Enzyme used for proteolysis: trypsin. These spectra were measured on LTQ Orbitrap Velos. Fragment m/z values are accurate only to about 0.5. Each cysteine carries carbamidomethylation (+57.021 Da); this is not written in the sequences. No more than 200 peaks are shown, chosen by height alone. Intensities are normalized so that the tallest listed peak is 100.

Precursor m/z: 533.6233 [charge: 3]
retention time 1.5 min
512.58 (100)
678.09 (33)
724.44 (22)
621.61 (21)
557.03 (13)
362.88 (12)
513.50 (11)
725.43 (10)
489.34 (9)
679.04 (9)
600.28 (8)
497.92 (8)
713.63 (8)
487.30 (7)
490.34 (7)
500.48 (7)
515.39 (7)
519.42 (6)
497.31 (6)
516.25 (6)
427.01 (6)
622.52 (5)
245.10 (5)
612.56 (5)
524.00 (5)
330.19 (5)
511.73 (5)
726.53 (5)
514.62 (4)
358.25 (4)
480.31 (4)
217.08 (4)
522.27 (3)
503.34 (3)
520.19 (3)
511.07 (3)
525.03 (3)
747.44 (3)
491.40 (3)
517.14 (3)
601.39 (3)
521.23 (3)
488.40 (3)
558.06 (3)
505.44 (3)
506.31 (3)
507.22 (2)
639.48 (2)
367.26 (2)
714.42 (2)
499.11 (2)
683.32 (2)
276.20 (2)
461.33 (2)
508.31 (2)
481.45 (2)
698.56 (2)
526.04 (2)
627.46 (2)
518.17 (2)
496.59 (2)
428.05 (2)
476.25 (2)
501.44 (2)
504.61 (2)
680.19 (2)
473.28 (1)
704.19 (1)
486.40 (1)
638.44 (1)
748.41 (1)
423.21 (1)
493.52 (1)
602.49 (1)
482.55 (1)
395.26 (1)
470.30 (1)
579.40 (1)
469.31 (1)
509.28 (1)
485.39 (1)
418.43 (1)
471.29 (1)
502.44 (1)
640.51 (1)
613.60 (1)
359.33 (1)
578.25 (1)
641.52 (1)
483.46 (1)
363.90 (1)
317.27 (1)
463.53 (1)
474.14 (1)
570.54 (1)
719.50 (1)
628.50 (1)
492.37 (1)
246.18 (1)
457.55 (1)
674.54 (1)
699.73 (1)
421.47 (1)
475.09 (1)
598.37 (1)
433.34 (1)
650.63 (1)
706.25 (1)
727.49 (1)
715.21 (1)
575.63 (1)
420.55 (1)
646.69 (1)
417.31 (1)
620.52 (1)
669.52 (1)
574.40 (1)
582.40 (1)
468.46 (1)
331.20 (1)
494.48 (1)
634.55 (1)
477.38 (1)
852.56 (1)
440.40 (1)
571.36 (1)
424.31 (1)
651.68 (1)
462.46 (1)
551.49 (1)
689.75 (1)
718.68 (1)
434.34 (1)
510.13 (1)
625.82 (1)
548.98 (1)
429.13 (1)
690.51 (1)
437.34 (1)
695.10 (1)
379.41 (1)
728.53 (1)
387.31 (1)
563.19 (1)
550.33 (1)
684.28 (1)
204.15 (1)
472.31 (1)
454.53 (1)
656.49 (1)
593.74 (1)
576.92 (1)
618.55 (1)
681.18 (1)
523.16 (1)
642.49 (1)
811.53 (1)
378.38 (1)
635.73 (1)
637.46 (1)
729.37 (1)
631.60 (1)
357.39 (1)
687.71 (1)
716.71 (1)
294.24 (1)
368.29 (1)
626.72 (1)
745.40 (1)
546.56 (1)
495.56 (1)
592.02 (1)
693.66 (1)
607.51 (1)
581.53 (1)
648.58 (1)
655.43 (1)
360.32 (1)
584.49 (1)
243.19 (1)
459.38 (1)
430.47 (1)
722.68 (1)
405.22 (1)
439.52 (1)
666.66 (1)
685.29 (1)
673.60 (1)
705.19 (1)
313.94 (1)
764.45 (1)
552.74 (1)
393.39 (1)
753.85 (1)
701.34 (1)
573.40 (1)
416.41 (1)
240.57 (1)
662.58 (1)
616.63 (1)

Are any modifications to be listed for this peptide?
Yes, the peptide carries acetylation on the N-terminus.

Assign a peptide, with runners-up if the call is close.
[Acetyl]-MALELFKPFIYGK
Match probability: 0.90

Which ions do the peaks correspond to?
367.26 is y3, 480.31 is y4, 724.44 is y6, 362.88 is y6(2+), 427.01 is y7(2+), 500.48 is y8(2+), 557.03 is y9(2+), 621.61 is y10(2+), 678.09 is y11(2+), 713.63 is y12(2+), 245.10 is b2, 358.25 is b3, 487.30 is b4, 600.28 is b5, 747.44 is b6, 217.08 is a2, 330.19 is a3, 359.33 is b3 iso1, 368.29 is y3 iso1, 488.40 is b4 iso1, 601.39 is b5 iso1, 725.43 is y6 iso1, 748.41 is b6 iso1